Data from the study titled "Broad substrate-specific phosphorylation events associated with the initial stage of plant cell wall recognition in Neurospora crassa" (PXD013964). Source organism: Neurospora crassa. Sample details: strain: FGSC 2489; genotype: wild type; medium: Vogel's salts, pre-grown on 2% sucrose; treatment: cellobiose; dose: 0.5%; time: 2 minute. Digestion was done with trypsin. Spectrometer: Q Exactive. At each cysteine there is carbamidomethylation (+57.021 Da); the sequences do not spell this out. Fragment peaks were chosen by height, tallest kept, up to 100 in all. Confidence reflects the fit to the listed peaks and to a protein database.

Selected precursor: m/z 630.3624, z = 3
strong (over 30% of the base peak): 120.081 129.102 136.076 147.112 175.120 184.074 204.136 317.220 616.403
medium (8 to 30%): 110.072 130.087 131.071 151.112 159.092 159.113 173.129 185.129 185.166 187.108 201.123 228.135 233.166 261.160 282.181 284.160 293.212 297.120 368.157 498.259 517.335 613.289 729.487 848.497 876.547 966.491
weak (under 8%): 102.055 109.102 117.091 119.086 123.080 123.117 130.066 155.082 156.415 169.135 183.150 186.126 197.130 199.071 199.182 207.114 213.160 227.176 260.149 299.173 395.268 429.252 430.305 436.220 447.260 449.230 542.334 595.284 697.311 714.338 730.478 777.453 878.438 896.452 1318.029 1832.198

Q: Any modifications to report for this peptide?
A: No, nothing to report.

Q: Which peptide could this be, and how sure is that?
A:
#1 QANALDTLSVFLVSILGK [confident, 99%]

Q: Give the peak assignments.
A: y1+ 147.112 | y2+ 204.136 | y3+ 317.220 | y3++ 159.113 | y4+ 430.305 | y5+ 517.335 | y6+ 616.403 | y7+ 729.487 | y8+ 876.547 | b5+ 498.259 | b6+ 613.289 | b7+ 714.338 | y1-H2O+ 129.102 | y1-NH3+ 130.087 | y2-NH3+ 187.108 | b3-NH3+ 297.120 | b4-NH3+ 368.157 | b6-H2O+ 595.284 | b7-NH3+ 697.311 | b9-H2O+ 896.452 | internal-LS-CO 173.129 | internal-AL 185.129 | internal-LV-CO 185.166 | internal-IL-CO 199.182 | internal-LS 201.123 | internal-LV 213.160 | internal-IL 227.176 | internal-FL-CO 233.166 | internal-FL 261.160 | internal-NAL 299.173 | internal-LSVF 447.260 | imm(F) 120.081

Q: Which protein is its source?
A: Armadillo-like helical domain-containing protein (NCU08708, F5HBF0), residues 115 to 132.

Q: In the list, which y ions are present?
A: y1, y2, y3, y4, y5, y6, y7 and y8.

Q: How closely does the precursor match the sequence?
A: The calculated m/z comes out at 630.3629, for an error of -0.8 ppm.

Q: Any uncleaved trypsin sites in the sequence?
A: Zero.